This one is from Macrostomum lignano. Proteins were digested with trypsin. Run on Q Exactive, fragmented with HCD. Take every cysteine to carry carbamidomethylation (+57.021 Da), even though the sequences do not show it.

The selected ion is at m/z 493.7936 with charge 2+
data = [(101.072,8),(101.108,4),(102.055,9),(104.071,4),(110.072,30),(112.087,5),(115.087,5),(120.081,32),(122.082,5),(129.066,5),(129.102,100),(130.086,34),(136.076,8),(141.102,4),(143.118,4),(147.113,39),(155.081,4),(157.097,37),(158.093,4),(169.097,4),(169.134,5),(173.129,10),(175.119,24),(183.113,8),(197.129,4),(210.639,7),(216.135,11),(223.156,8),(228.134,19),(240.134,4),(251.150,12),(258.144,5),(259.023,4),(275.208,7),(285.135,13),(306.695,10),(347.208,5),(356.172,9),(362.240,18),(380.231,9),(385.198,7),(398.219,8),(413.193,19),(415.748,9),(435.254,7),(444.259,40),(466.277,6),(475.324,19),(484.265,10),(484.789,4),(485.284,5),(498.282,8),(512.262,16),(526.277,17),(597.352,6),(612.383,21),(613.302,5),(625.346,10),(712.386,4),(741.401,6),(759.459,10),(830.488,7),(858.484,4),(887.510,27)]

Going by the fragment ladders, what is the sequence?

The precursor, m/z 493.7936 with charge state 2+, has neutral mass 985.573 Da.

y ladder, read from the C-terminal end, beginning with water plus a proton (19.018):
y1 147.113: +128.095 = K
y2 275.208: +128.095 = K
y3 362.240: +87.032 = S
y4 475.324: +113.084 = L/I
y5 612.383: +137.059 = H
y6 759.459: +147.076 = F
y7 830.488: +71.029 = A
y8 887.510: +57.022 = G
Whole peptide (MH+) minus the last y ion: 99.07 = V

The b ladder begins at 1.007 (a proton) and is read from the N-terminus:
b 157.097: +156.090 = a gap, perhaps R, or G + V
b 228.134: +71.037 = A
b 512.262: +284.128 = a gap, perhaps F + H
b 625.346: +113.084 = L/I
Beyond the last b ion, up to the whole peptide (MH+, less water): 343.22 = a gap (residues unknown)

VGAFHISKK, calculated mass 985.571 Da, is the peptide that was matched. The mass differences alone cannot distinguish L from I.

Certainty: 0.99
Ion assignments:
y1: 147.11
y2: 275.21
y3: 362.24
y4: 475.32
y5: 612.38
y5^2+: 306.70
y6: 759.46
y6^2+: 380.23
y7: 830.49
y7^2+: 415.75
y8: 887.51
y8^2+: 444.26
b2: 157.10
b3: 228.13
b5: 512.26
b6: 625.35
y1-NH3: 130.09
y8-H2O^2+: 435.25
a2: 129.10
a5: 484.27
a6: 597.35
prec-H2O^2+: 484.79
prec-NH3^2+: 485.28
GA-CO internal: 101.07
GA internal: 129.07
SK internal: 216.14
HI-CO internal: 223.16
HI internal: 251.15
FH internal: 285.14
AFH internal: 356.17
FHI internal: 398.22
GAFH internal: 413.19
HISK internal: 466.28
imm(K): 101.11
imm(H): 110.07
imm(F): 120.08